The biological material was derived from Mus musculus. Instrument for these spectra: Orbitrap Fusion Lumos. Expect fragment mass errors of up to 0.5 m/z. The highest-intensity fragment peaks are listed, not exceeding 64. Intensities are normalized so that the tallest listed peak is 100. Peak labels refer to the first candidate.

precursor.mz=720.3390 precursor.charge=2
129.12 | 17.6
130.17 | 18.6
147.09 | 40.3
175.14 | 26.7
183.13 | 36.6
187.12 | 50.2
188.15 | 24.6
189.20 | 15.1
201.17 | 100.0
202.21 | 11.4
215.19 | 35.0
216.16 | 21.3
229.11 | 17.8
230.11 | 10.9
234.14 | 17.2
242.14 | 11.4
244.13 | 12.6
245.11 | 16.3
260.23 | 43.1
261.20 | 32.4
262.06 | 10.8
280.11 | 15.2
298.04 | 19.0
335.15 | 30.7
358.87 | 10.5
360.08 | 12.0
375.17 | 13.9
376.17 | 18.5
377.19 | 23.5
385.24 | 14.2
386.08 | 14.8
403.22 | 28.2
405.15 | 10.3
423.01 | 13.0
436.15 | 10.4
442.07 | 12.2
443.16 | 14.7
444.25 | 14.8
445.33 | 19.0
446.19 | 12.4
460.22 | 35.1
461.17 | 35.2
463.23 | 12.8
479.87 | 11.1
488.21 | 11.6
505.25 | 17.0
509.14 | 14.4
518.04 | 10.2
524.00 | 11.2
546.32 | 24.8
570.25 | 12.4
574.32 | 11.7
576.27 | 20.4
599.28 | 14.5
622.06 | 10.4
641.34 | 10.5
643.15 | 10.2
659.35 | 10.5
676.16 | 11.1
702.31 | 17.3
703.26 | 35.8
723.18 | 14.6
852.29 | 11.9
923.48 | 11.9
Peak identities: y1 +K = 147.09 | y2 +S = 234.14 | y3 +T = 335.15 | y4 +Q = 463.23 | y5 +I = 576.27 | y7 +EM(+15.99) = 852.29 | y8 +A = 923.48 | b2 +EV = 229.11 | b4 +SS = 403.22 | y1-H2O = 129.12 | b3-H2O = 298.04 | b4-H2O = 385.24 | b6-H2O = 570.25 | a2 = 201.17 | a4 = 375.17
Rank 1: EVSSNAEM(+15.99)IQTSK, 99%
Chemical formula: C57H98N16O25S
Monoisotopic mass: 1438.6610 Da
Bonds covered: 9 of 12
Protein match: Keratin, type I cytoskeletal 13 (Krt13, P08730)
Residues: 298-310
Order not fixed by the main ion series: E1-V2, E7-M8